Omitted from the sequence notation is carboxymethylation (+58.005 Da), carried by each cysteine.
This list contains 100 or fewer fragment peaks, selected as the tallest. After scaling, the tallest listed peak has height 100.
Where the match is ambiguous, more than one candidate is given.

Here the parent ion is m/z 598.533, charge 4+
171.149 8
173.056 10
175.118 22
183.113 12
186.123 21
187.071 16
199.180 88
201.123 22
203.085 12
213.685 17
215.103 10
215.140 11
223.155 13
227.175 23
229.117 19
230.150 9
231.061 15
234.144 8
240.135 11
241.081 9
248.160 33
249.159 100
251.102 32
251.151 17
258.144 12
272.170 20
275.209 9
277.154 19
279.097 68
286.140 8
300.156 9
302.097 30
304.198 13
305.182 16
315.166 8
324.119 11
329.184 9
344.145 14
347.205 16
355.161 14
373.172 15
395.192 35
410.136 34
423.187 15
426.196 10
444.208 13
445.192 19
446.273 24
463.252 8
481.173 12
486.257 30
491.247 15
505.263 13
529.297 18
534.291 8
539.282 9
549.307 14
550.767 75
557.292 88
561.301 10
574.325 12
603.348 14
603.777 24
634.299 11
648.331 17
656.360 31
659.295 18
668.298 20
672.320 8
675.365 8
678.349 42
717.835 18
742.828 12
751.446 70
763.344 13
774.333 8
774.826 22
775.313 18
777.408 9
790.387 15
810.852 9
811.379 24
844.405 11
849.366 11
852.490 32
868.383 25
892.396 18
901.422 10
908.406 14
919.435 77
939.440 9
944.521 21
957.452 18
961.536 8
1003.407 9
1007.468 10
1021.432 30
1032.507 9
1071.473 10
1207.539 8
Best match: KEDIAVN[Deamidated]GEVEGKEEEEQETK 0.98
Elemental formula: C98H159N25O44
Matched intensity: 29%
Cleavages seen: 14 of 20
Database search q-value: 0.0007
Source protein: Neurofilament medium polypeptide (NEFM, A0A8I3WVA2)
Species: Callithrix jacchus
Neutral mass: 2390.103 Da
Order not fixed by the main ion series: K1-E2, N7-E9, G12-K13, Q18-E19, T20-K21
Assigned peaks: 248.16 y2; 505.26 y4; 634.30 y5; 763.34 y6; 892.40 y7; 1021.43 y8; 603.78 y10(2+); 668.30 y11(2+); 717.84 y12(2+); 868.38 y15(2+); 258.14 b2; 373.17 b3; 486.26 b4; 557.29 b5; 656.36 b6; 957.45 b9; 1003.41 y8-18; 659.30 y11-18(2+); 240.14 b2-18; 355.16 b3-18; 539.28 b5-18; 811.38 b8-17; 939.44 b9-18; 230.15 a2; 529.30 a5; 286.14 int AVN[Deamidated]; 300.16 int DIA; 302.10 int N[Deamidated]GE; 315.17 int EGK; 444.21 int EGKE

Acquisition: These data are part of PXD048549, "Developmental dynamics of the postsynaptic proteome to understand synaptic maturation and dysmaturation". Species listed for the study: Callithrix jacchus and Mus musculus. Sample conditions: health: normal; time: adult; extract: postsynaptic density fraction. enzyme=trypsin. Instrument used: Q Exactive HF-X. Fragmentation used: HCD.